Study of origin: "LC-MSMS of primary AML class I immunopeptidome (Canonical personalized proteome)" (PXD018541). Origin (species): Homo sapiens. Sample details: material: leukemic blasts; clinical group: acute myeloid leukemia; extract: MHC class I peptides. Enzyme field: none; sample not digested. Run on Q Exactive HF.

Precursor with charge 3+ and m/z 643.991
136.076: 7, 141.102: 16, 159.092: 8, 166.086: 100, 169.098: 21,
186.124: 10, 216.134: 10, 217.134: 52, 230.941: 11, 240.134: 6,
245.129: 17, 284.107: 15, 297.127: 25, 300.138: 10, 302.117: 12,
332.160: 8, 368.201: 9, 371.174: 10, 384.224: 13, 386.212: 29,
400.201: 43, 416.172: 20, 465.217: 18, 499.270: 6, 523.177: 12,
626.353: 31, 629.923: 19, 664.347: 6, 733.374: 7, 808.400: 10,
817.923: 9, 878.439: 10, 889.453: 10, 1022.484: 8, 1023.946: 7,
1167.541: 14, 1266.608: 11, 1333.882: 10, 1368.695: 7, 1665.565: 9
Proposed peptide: PFSKKDWYDVKAPAMF (confident, 99%)
Chemical formula: C93H132N20O23S
Theoretical neutral mass: 1928.9495 Da
Matched intensity: 56%
Cleavages seen: 9 of 15
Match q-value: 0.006
Source protein: Small ribosomal subunit protein eS1 (RPS3A, P61247)
Residues: 24-39
Taxon: Homo sapiens
Order not fixed by the main ion series: P1-F2, K4-W7, K11-A12, P13-A14
Fragment annotation:
136.076: 7 [imm Y], 141.102: 16 [int AP-CO], 159.092: 8 [imm W], 166.086: 100 [y1], 169.098: 21 [int AP],
186.124: 10 [?], 216.134: 10 [int SK], 217.134: 52 [a2], 230.941: 11 [?], 240.134: 6 [int APA],
245.129: 17 [b2], 284.107: 15 [?], 297.127: 25 [y2], 300.138: 10 [int PAM], 302.117: 12 [?],
332.160: 8 [b3], 368.201: 9 [?], 371.174: 10 [int APAM], 384.224: 13 [?], 386.212: 29 [?],
400.201: 43 [?], 416.172: 20 [?], 465.217: 18 [y4], 499.270: 6 [?], 523.177: 12 [?],
626.353: 31 [?], 629.923: 19 [?], 664.347: 6 [y6], 733.374: 7 [b12++], 808.400: 10 [?],
817.923: 9 [?], 878.439: 10 [y8], 889.453: 10 [b7], 1022.484: 8 [?], 1023.946: 7 [?],
1167.541: 14 [b9], 1266.608: 11 [b10], 1333.882: 10 [?], 1368.695: 7 [?], 1665.565: 9 [?]